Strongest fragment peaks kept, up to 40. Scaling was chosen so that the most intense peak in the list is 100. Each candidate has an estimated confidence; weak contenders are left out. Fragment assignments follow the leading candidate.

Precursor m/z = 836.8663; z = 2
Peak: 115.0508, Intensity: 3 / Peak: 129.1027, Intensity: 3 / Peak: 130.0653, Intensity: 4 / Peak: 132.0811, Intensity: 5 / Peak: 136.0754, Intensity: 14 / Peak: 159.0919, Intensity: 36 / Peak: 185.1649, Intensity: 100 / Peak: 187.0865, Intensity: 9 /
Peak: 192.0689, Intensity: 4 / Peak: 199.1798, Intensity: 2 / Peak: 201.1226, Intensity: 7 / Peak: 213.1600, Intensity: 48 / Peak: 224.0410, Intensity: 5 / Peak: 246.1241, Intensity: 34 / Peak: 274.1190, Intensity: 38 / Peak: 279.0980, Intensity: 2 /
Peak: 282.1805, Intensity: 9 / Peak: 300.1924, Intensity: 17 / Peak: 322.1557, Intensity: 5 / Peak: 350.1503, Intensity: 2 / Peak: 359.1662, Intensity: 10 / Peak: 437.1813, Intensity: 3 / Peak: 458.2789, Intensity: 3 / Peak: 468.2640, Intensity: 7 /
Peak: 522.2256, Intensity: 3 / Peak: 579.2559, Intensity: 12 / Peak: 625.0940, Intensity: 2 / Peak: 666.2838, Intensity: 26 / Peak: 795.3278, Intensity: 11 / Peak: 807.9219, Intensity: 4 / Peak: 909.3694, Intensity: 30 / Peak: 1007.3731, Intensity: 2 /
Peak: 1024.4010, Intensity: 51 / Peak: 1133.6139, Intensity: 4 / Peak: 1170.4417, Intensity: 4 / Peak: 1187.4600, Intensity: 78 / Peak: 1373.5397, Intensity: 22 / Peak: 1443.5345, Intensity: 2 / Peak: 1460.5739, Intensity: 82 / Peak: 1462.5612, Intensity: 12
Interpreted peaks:
y3	359.1662
y4	522.2256
y5	579.2559
y6	666.2838
y7	795.3278
y8	909.3694
y9	1024.4010
y10	1187.4600
y11	1373.5397
y12	1460.5739
b2	213.1600
b3	300.1924
y9-NH3	1007.3731
y10-NH3	1170.4417
y12-NH3	1443.5345
b3-H2O	282.1805
b4-H2O	468.2640
a2	185.1649
internal-IS	201.1226
internal-SW-CO	246.1241
internal-SW	274.1190
internal-YD	279.0980
internal-WY-CO	322.1557
internal-WY	350.1503
internal-SWY	437.1813
imm. Y	136.0754
imm. W	159.0919
Putative IDs:
1. VISWYDNESGYSN(-nh3)R (0.70)
Measured neutral mass: 1671.718 Da

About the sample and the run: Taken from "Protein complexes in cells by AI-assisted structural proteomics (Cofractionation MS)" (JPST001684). Sample organism: Bacillus subtilis subsp. subtilis str. 168. The sample: strain: 168. The peptides come from proteins digested with trypsin. Spectra were acquired on Q Exactive.